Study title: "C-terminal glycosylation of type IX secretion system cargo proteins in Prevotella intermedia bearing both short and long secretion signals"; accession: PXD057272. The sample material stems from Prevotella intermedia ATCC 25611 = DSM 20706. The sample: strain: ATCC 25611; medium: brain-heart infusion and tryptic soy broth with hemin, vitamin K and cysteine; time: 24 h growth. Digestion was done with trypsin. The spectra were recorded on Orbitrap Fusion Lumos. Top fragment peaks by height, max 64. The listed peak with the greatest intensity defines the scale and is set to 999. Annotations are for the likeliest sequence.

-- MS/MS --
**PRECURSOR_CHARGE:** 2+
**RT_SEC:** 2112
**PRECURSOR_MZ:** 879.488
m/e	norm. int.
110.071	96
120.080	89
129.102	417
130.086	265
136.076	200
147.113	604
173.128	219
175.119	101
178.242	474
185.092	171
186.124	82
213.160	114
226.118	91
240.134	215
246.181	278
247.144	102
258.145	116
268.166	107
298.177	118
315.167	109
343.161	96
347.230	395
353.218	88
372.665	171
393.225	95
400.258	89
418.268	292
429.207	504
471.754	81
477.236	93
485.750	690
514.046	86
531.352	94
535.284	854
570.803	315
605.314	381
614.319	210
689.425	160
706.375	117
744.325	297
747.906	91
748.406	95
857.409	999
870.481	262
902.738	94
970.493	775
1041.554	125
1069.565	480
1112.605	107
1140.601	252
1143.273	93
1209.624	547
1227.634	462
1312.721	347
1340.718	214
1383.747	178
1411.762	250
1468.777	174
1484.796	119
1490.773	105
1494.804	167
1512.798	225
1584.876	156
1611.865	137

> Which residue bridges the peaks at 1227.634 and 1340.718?
The spacing comes out at 113.084. That corresponds to leucine or isoleucine (L/I), residue mass 113.084.

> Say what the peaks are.
* 857.409 = b7
* 535.284 = b9++
* 970.493 = b8
* 485.750 = b8++
* 147.113 = y1
* 1209.624 = b11-H2O
* 1069.565 = b9
* 1227.634 = b11
* 129.102 = y1-H2O
* 347.230 = y3
* 605.314 = b11-H2O++
* 1312.721 = a12
* 570.803 = b10++
* 744.325 = b6
* 418.268 = y4
* 246.181 = y2
* 130.086 = y1-NH3
* 870.481 = precursor-H2O++
* 1140.601 = b10
* 1411.762 = b13
* 1512.798 = b14
* 240.134 = int. VAS-H2O
* 1340.718 = b12
* 614.319 = b11++
* 1494.804 = b14-H2O
* 689.425 = y7
* 1611.865 = b15
* 706.375 = b13++
* 258.145 = int. VAS
* 213.160 = int. IV
* 1112.605 = a10
* 748.406 = b14-H2O++ isotope
* 531.352 = y5
* 477.236 = b8-NH3++
* 747.906 = b14-H2O++
* 400.258 = y4-H2O

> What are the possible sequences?
RNC(+57.02)NQAIIVASIATVK, 99%

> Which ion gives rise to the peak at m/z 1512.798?
The peak at m/z 1512.798 is b14: the first 14 residues (RNCNQAIIVASIAT), charge 1+.

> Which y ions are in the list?
y1, y2, y3, y4, y5 and y7.